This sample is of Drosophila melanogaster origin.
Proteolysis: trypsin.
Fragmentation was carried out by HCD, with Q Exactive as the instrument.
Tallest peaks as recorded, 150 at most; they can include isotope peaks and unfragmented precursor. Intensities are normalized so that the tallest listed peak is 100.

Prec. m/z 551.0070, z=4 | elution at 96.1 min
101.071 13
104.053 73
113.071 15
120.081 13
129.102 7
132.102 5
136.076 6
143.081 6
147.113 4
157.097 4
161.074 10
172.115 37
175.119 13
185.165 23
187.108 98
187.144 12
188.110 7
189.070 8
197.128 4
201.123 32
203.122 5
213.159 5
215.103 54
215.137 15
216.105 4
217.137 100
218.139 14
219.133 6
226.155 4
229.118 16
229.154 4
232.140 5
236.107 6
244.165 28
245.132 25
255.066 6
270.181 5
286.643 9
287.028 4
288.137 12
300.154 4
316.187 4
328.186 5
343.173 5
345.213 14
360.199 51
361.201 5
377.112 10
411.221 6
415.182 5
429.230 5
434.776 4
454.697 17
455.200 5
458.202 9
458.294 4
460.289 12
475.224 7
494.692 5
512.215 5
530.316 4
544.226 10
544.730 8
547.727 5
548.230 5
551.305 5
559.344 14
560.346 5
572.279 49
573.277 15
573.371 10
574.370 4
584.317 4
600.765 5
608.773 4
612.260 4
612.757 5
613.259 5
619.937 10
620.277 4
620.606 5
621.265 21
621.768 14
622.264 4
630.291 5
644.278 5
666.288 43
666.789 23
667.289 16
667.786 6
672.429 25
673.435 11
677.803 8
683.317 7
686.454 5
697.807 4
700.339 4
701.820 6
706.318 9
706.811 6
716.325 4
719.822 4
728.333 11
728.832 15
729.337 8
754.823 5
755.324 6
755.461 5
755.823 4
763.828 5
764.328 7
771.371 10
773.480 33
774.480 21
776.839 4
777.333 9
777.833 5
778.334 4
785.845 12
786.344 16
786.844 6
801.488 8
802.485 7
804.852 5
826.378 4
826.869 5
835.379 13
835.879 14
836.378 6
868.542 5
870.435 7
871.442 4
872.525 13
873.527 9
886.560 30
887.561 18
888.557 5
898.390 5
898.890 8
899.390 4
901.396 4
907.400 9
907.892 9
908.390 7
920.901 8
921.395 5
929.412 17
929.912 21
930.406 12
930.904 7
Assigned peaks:
m/z 175.119: y1
m/z 232.140: y2
m/z 360.199: y3
m/z 475.224: y4
m/z 572.279: y5
m/z 286.643: y5 2+
m/z 700.339: y6
m/z 771.371: y7
m/z 870.435: y8
m/z 512.215: y9 2+
m/z 547.727: y10 2+
m/z 621.265: y11 2+
m/z 677.803: y12 2+
m/z 728.333: y13 2+
m/z 785.845: y14 2+
m/z 835.379: y15 2+
m/z 929.412: y17 2+
m/z 245.132: b2
m/z 343.173: y3-NH3
m/z 458.202: y4-NH3
m/z 683.317: y6-NH3
m/z 612.260: y11-H2O 2+
m/z 612.757: y11-NH3 2+
m/z 719.822: y13-NH3 2+
m/z 776.839: y14-H2O 2+
m/z 777.333: y14-NH3 2+
m/z 826.378: y15-H2O 2+
m/z 826.869: y15-NH3 2+
m/z 920.901: y17-NH3 2+
m/z 217.137: a2
m/z 270.181: int. LVG
m/z 288.137: int. VGM
m/z 101.071: Imm-Q
m/z 104.053: Imm-M
m/z 120.081: Imm-F
m/z 218.139: a2 isotope
m/z 361.201: y3 isotope
m/z 548.230: y10 2+ isotope
m/z 573.277: y5 isotope
m/z 613.259: y11-NH3 2+ isotope
m/z 621.768: y11 2+ isotope
m/z 728.832: y13 2+ isotope
m/z 729.337: y13 2+ 2nd isotope
m/z 777.833: y14-NH3 2+ isotope
m/z 778.334: y14-NH3 2+ 2nd isotope
m/z 786.344: y14 2+ isotope
m/z 786.844: y14 2+ 2nd isotope
m/z 835.879: y15 2+ isotope
m/z 836.378: y15 2+ 2nd isotope
m/z 871.442: y8 isotope
m/z 921.395: y17-NH3 2+ isotope
m/z 929.912: y17 2+ isotope
m/z 930.406: y17 2+ 2nd isotope
m/z 930.904: y17 2+ 3rd isotope
Plausible peptides:
- MLVGMVDTIFADVAQPDQGR and a calcium ion in place of two protons (+37.947 Da), position not fixed by the fragments (90%)
Taxon: Drosophila melanogaster